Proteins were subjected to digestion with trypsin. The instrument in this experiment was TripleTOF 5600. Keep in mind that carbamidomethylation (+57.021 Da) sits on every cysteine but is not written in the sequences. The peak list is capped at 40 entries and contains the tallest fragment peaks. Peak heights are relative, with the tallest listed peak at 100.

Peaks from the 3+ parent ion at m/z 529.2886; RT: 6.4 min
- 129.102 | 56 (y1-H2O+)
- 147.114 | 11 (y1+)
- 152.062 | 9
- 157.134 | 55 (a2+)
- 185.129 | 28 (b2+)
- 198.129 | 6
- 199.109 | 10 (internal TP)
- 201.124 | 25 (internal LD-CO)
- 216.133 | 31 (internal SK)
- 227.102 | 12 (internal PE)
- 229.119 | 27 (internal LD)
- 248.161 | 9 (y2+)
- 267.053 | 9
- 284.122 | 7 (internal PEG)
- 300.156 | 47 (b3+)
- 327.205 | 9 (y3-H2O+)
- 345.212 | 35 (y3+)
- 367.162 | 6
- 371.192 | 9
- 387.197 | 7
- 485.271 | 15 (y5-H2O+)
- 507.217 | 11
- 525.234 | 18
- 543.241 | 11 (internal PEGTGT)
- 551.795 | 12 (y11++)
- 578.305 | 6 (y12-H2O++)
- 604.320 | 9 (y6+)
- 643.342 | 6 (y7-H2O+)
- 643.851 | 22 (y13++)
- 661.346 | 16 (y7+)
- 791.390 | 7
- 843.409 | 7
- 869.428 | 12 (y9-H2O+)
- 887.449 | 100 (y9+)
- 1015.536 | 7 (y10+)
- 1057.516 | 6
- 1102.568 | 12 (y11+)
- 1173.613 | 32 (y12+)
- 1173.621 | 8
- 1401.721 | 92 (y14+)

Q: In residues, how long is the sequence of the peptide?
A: Length: 16 residues.

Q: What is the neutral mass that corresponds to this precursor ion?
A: From (m/z − 1.00728) × 3 we get 1584.844 Da.

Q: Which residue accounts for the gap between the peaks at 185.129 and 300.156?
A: The gap is 115.027, which matches aspartate (D), residue mass 115.027.

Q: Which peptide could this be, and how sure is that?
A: ALDLASKPEGTGTPTK (good)

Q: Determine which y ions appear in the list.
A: y1, y2, y3, y6, y7, y9, y10, y11, y12, y13 and y14.

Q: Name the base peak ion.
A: The ion at m/z 887.449 is y9+, corresponding to the last 9 residues (PEGTGTPTK), charge 1+.